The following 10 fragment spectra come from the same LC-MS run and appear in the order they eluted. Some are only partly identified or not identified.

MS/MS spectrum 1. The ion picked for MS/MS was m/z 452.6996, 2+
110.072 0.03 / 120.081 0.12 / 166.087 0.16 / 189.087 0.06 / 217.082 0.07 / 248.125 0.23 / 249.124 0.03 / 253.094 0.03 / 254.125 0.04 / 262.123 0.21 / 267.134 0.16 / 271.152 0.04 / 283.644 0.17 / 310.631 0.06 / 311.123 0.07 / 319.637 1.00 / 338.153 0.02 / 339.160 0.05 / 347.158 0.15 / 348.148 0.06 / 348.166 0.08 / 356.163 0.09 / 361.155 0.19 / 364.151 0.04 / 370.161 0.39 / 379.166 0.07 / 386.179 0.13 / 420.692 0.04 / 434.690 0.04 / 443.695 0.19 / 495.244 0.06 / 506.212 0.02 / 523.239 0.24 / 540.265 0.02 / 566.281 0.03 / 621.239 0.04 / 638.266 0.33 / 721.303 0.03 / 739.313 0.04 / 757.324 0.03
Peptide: NRDHDTF
Probability: 0.95
Calculated mass: 903.3835 Da
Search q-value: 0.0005
Taxon: Homo sapiens
Peak annotations: H immonium at 110.072; F immonium at 120.081; y1 at 166.087; internal DT-CO at 189.087; internal DT at 217.082; y2-H2O at 249.124; internal DH at 253.094; b2-NH3 at 254.125; b4++ at 262.123; y2 at 267.134; b2 at 271.152; b5-H2O++ at 310.631; b5-NH3++ at 311.123; b5++ at 319.637; b6-H2O++ at 361.155; y3-H2O at 364.151; b6++ at 370.161; b3 at 386.179; precursor-H2O++ at 443.695; a4 at 495.244; b4-NH3 at 506.212; b4 at 523.239; b5-NH3 at 621.239; b5 at 638.266; b6-H2O at 721.303; b6 at 739.313

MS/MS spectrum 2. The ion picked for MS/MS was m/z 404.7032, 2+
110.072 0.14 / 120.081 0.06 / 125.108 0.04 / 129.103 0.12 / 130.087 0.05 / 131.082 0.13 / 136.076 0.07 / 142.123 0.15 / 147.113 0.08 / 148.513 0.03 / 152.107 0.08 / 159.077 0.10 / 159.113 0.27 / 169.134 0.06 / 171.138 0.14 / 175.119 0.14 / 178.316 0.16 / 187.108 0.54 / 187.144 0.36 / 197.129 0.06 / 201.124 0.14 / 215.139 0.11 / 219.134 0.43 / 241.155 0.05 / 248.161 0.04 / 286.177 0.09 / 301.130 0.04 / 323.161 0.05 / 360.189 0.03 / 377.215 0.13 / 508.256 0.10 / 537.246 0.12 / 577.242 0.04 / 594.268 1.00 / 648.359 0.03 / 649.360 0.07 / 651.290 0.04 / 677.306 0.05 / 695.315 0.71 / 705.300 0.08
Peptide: LTGC[Carbamidomethyl]TTR
Probability: 0.99
Calculated mass: 807.3909 Da
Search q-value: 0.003
Taxon: Homo sapiens
Peak annotations: internal TG-CO at 131.082; internal TG at 159.077; y1 at 175.119; a2 at 187.144; b2-H2O at 197.129; b2 at 215.139; y3-NH3 at 360.189; y3 at 377.215; y4 at 537.246; y5-NH3 at 577.242; y5 at 594.268; y6-H2O at 677.306; y6 at 695.315

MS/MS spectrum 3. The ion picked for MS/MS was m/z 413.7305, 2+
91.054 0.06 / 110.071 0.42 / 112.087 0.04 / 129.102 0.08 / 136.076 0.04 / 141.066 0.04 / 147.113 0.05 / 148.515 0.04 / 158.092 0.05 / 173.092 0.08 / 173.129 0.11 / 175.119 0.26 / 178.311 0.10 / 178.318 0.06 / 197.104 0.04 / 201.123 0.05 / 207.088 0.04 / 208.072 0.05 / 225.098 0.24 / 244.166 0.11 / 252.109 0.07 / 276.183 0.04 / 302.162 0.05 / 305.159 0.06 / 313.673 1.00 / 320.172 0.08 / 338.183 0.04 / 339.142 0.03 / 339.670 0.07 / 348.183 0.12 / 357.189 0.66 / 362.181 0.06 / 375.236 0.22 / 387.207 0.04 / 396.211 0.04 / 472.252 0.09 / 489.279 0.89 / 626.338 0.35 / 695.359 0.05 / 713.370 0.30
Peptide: LSHNSLR
Probability: 0.99
Calculated mass: 825.4457 Da
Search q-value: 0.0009
Taxon: Homo sapiens
Peak annotations: H immonium at 110.071; R-NH3 immonium at 112.087; y1-NH3 at 158.092; a2 at 173.129; y1 at 175.119; internal SH-CO at 197.104; b2 at 201.123; internal SH-H2O at 207.088; internal SH at 225.098; internal HN at 252.109; y5-NH3++ at 305.159; y5++ at 313.673; b3-H2O at 320.172; b3 at 338.183; internal SHN at 339.142; y6-H2O++ at 348.183; y6++ at 357.189; y3 at 375.236; y4-NH3 at 472.252; y4 at 489.279; y5 at 626.338; y6-H2O at 695.359; y6 at 713.370

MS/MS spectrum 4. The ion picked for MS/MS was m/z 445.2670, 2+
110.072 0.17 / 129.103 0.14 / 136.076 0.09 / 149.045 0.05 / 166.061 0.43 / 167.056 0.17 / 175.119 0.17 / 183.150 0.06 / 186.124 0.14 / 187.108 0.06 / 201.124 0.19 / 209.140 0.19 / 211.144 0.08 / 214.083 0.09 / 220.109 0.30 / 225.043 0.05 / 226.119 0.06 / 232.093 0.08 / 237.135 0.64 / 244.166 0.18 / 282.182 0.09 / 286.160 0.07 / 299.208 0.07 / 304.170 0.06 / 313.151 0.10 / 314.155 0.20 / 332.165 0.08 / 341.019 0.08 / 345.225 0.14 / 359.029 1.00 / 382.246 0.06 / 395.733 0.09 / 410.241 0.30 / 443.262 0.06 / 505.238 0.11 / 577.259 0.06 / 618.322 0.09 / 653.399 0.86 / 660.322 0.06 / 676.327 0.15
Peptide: VHPLAQPK
Probability: 0.95
Calculated mass: 888.5181 Da
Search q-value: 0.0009
Taxon: Homo sapiens
Peak annotations: H immonium at 110.072; y1-H2O at 129.103; a2 at 209.140; b2 at 237.135; y2 at 244.166; internal PLA at 282.182; y7++ at 395.733; internal PLAQ at 410.241; y4 at 443.262; y6 at 653.399

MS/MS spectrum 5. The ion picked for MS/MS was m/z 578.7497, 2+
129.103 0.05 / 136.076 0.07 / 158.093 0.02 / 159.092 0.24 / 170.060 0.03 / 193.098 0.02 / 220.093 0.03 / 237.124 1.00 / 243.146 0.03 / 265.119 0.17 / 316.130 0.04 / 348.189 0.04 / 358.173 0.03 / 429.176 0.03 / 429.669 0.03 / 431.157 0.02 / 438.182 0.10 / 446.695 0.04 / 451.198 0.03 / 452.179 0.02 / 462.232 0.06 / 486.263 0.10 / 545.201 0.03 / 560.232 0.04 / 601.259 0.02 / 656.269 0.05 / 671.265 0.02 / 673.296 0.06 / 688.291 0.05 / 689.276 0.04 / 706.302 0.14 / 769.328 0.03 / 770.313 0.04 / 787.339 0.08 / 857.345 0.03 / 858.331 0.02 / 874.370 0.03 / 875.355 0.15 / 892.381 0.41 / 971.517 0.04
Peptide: TYWEDNKNS
Probability: 0.99
Calculated mass: 1155.4833 Da
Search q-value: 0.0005
Taxon: Homo sapiens
Peak annotations: Y immonium at 136.076; W immonium at 159.092; y2 at 220.093; a2 at 237.124; internal NK at 243.146; b2 at 265.119; internal WE at 316.130; y3 at 348.189; internal DNK at 358.173; internal WED at 431.157; y7-NH3++ at 438.182; y7++ at 446.695; b3 at 451.198; y4 at 462.232; internal WEDN at 545.201; y5-NH3 at 560.232; y6-H2O at 688.291; y6-NH3 at 689.276; y6 at 706.302; y7-H2O at 874.370; y7-NH3 at 875.355; y7 at 892.381

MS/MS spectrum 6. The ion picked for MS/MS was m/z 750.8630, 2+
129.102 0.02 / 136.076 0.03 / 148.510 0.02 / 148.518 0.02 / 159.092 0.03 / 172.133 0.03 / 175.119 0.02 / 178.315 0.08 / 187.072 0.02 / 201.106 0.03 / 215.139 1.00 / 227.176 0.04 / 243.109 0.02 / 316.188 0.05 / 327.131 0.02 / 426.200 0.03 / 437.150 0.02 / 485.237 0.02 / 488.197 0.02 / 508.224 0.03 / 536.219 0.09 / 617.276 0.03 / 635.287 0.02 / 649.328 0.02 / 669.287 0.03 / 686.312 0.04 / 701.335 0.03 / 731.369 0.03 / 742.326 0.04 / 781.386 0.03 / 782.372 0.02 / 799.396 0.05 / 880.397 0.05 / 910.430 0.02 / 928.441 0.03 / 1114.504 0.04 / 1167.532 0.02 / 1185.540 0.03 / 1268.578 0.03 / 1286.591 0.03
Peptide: ADGTVNQIEGEATPV
Probability: 0.99
Calculated mass: 1499.7104 Da
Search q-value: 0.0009
Taxon: Homo sapiens
Peak annotations: b2 at 187.072; y2 at 215.139; internal NQ at 243.109; y3 at 316.188; b4-H2O at 327.131; b5-H2O at 426.200; internal NQIE at 485.237; b7-NH3 at 669.287; b7 at 686.312; b8-H2O at 781.386; b8-NH3 at 782.372; b8 at 799.396; b9-H2O at 910.430; b9 at 928.441; b11 at 1114.504; b12-H2O at 1167.532; b12 at 1185.540; b13-H2O at 1268.578; b13 at 1286.591

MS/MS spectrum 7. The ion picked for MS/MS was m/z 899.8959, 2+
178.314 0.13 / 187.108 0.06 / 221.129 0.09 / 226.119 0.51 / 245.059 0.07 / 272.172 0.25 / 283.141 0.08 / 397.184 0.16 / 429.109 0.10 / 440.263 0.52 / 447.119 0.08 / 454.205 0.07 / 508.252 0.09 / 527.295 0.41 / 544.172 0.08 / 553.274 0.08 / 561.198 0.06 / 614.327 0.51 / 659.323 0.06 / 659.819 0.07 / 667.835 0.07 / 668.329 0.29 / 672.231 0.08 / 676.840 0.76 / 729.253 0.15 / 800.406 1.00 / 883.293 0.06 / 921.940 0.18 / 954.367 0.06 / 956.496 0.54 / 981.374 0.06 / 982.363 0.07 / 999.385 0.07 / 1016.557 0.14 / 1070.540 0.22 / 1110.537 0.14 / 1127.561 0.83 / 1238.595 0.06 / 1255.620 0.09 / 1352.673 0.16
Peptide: C[Pyro-carbamidomethyl]TSDPQGNGVWSSPAPR
Probability: 0.75
Peak annotations: internal PQ at 226.119; b2 at 245.059; y2 at 272.172; internal PQG at 283.141; internal PQGN at 397.184; b4-H2O at 429.109; y4 at 440.263; b4 at 447.119; internal PQGNG at 454.205; y5 at 527.295; b5 at 544.172; internal PQGNGV at 553.274; y6 at 614.327; y13-H2O++ at 667.835; y13-NH3++ at 668.329; b6 at 672.231; y13++ at 676.840; b7 at 729.253; y7 at 800.406; b9-NH3 at 883.293; y9 at 956.496; b10-H2O at 981.374; b10-NH3 at 982.363; b10 at 999.385; y10 at 1070.540; y11-NH3 at 1110.537; y11 at 1127.561; y12-NH3 at 1238.595; y12 at 1255.620; y13 at 1352.673

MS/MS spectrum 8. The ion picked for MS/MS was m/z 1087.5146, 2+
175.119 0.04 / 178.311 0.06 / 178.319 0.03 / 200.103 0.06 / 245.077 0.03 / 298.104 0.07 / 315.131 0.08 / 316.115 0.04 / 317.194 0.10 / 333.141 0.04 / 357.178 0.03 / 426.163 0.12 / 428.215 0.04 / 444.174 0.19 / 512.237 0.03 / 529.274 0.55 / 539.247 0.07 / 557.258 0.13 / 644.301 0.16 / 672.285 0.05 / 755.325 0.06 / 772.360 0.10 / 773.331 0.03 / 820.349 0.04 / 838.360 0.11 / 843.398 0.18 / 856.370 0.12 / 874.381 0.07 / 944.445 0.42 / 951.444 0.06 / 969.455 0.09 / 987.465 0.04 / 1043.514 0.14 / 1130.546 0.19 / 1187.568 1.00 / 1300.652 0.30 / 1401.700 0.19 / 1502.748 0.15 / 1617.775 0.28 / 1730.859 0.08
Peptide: EDAQIN[Deamidated]TTIGSVTAQDPDAAR
Probability: 0.99
Calculated mass: 2173.0135 Da
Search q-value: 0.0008
Taxon: Homo sapiens
Peak annotations: y1 at 175.119; internal AQ at 200.103; b2 at 245.077; b3-H2O at 298.104; internal DAQ at 315.131; b3 at 316.115; y3 at 317.194; internal QIN[Deamidated] at 357.178; b4-H2O at 426.163; internal DAQI at 428.215; b4 at 444.174; y5 at 529.274; b5-H2O at 539.247; b5 at 557.258; y6 at 644.301; b6 at 672.285; b7-H2O at 755.325; y7 at 772.360; b7 at 773.331; y8 at 843.398; b8-H2O at 856.370; b8 at 874.381; y9 at 944.445; b9-H2O at 969.455; b9 at 987.465; y10 at 1043.514; y11 at 1130.546; y12 at 1187.568; y13 at 1300.652; y14 at 1401.700; y15 at 1502.748; y16 at 1617.775; y17 at 1730.859

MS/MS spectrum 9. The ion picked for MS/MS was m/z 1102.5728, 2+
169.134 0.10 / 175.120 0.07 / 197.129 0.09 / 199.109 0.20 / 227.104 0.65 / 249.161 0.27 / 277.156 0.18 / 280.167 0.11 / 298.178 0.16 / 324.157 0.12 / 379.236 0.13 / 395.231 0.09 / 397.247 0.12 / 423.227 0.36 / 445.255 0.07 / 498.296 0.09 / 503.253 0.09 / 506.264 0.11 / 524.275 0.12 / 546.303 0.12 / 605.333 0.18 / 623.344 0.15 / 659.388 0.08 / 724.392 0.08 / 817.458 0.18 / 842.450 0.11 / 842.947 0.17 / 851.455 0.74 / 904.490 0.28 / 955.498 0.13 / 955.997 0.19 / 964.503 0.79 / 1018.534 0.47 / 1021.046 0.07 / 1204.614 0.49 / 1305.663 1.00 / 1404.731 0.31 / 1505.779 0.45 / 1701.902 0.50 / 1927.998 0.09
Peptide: YLPEPVTVTWNSGTLTNGVR
Probability: 0.99
Calculated mass: 2203.1273 Da
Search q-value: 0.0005
Peak annotations: internal PV-CO at 169.134; y1 at 175.120; internal PV at 197.129; internal PE-CO at 199.109; internal PE at 227.104; a2 at 249.161; b2 at 277.156; internal PVT-H2O at 280.167; internal PVT at 298.178; internal PEP at 324.157; internal PVTV at 397.247; internal PEPV at 423.227; y4 at 445.255; internal PVTVT at 498.296; b4 at 503.253; internal PEPVT at 524.275; y5 at 546.303; internal PEPVTV at 623.344; y6 at 659.388; y8 at 817.458; y16-H2O++ at 842.450; y16-NH3++ at 842.947; y16++ at 851.455; y9 at 904.490; y18-H2O++ at 955.498; y18-NH3++ at 955.997; y18++ at 964.503; y10 at 1018.534; y19++ at 1021.046; y11 at 1204.614; y12 at 1305.663; y13 at 1404.731; y14 at 1505.779; y16 at 1701.902; y18 at 1927.998

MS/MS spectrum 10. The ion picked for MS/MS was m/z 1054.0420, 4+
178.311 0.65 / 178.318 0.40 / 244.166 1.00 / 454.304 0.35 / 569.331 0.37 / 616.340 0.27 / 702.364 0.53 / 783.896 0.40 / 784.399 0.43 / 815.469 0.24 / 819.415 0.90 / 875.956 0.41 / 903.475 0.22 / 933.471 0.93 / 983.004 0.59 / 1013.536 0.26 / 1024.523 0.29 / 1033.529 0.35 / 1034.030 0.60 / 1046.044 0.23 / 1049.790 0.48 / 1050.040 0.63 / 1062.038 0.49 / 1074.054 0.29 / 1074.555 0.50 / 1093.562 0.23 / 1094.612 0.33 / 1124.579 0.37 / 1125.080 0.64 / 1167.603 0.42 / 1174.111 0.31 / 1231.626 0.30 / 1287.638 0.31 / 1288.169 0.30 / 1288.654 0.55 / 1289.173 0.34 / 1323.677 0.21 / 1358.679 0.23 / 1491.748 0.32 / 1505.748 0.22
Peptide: IWARPSAIAAGHGDYALN[Deamidated]VTGPILNFFAGHYDTPYPLPK selected as M+1
Probability: 0.90
Calculated mass: 4211.1269 Da
Taxon: Homo sapiens
Peak annotations: y2 at 244.166; y4 at 454.304; b12++ at 616.340; b14++ at 702.364; b15++ at 783.896; b15++ iso1 at 784.399; y7 at 815.469; b16++ at 819.415; b17++ at 875.956; b18++ at 933.471; b19++ at 983.004; b20-H2O++ at 1024.523; b20++ at 1033.529; b20++ iso1 at 1034.030; b21++ at 1062.038; y19++ at 1074.054; y19++ iso1 at 1074.555; y9 at 1093.562; b11 at 1094.612; y20++ at 1124.579; y20++ iso1 at 1125.080; y21++ at 1174.111; y22++ at 1231.626; y11 at 1287.638; y23++ at 1288.169; y24++ at 1323.677; y12 at 1358.679; y13 at 1505.748

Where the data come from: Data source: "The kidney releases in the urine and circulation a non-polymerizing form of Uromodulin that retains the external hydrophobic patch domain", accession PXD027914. The sample was prepared from Homo sapiens. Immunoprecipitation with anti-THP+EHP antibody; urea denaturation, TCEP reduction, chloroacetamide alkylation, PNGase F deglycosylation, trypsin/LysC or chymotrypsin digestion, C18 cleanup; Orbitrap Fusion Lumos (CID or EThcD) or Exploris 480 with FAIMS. Recorded for this sample: method: Orbitrap Fusion Lumos, trypsin digest, EThcD. The digesting enzyme was trypsin. Tandem mass spectra were obtained by HCD.